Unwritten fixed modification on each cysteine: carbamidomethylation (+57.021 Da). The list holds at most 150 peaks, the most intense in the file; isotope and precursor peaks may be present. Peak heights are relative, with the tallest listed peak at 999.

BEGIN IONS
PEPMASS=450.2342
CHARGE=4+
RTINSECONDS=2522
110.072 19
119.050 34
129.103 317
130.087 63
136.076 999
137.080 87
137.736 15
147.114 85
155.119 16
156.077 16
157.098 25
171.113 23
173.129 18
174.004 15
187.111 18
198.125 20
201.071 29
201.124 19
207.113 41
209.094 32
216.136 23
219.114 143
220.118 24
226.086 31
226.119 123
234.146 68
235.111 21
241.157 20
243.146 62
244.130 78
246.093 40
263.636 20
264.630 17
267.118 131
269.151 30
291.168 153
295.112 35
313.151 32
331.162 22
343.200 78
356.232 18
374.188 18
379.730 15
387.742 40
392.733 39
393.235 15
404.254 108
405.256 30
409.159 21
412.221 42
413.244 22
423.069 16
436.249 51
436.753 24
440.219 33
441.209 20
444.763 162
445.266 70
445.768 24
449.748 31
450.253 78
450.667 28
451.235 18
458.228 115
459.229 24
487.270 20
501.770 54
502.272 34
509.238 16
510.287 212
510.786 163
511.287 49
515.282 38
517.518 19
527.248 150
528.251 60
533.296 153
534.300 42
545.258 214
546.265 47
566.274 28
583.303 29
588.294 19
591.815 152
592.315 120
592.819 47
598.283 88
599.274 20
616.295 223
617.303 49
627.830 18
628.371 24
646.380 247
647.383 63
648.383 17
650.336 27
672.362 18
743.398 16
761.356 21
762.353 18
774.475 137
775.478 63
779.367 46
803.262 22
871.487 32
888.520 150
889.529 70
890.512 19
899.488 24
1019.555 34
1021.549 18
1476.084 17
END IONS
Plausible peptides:
* KDVDSAYMNKIELGSK - high
Modifications: none; Chemical formula: C77H128N20O27S; Monoisotopic mass: 1796.8978 Da; Precursor mass error: +5.5 ppm; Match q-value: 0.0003; From protein: Keratin, type II cytoskeletal 6A-like (LOC110090296, A0A6J0VBD4); Position in protein: 287-302
Assigned peaks: 129.103 -> y1-H2O, 130.087 -> y1-NH3, 136.076 -> immonium Y, 137.080 -> immonium Y 13C, 147.114 -> y1, 171.113 -> internal-LG, 207.113 -> internal-AY-CO, 216.136 -> a2, 226.119 -> b2-H2O, 234.146 -> y2, 235.111 -> internal-AY, 243.146 -> internal-NK, 244.130 -> b2, 246.093 -> internal-MN, 267.118 -> internal-YM-CO, 291.168 -> y3, 295.112 -> internal-YM, 343.200 -> b3, 356.232 -> internal-NKI, 374.188 -> internal-MNK, 387.742 -> y7²⁺, 404.254 -> y4, 405.256 -> y4 13C, 409.159 -> internal-YMN, 413.244 -> internal-IELG, 436.249 -> y8-NH3²⁺, 436.753 -> y8-NH3²⁺ 13C, 440.219 -> b4-H2O, 444.763 -> y8²⁺, 445.266 -> y8²⁺ 13C, 445.768 -> y8²⁺ 13C2, 458.228 -> b4, 459.229 -> b4 13C, 487.270 -> internal-MNKI, 501.770 -> y9-NH3²⁺, 502.272 -> y9-NH3²⁺ 13C, 510.287 -> y9²⁺, 510.786 -> y9²⁺ 13C, 511.287 -> y9²⁺ 13C2, 515.282 -> y5-H2O, 527.248 -> b5-H2O, 528.251 -> b5-H2O 13C, 533.296 -> y5, 534.300 -> y5 13C, 545.258 -> b5, 546.265 -> b5 13C, 583.303 -> y10-NH3²⁺, 591.815 -> y10²⁺, 592.315 -> y10²⁺ 13C, 592.819 -> y10²⁺ 13C2, 598.283 -> b6-H2O, 599.274 -> b6-NH3, 616.295 -> b6, 617.303 -> b6 13C, 628.371 -> y6-H2O, 646.380 -> y6, 647.383 -> y6 13C, 648.383 -> y6 13C2, 761.356 -> b7-H2O, 762.353 -> b7-H2O 13C, 774.475 -> y7, 775.478 -> y7 13C, 779.367 -> b7, 871.487 -> y8-NH3, 888.520 -> y8, 889.529 -> y8 13C, 1019.555 -> y9

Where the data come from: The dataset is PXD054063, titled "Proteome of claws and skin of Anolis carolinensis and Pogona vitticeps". The study's record names Anolis carolinensis and Pogona vitticeps. The study tests whether genes linked to claws (hair keratin homologs and epidermal differentiation complex genes EDYM1 and EDCCs) are expressed as proteins in lizard claws. Claws or claw-bearing toes and skin of the green anole and bearded dragon were compared by shotgun proteomics. Tissue lysed in urea/thiourea/CHAPSO/DTT at 70 °C, homogenized, reduced, alkylated, SP3 bead cleanup, trypsin/LysC digestion, SPE; nano-LC Ultimate 3000 with Orbitrap Exploris 480 and FAIMS. Digestion of the proteins employed trypsin. Tandem mass spectra were obtained on Orbitrap Exploris 480 by means of HCD fragmentation.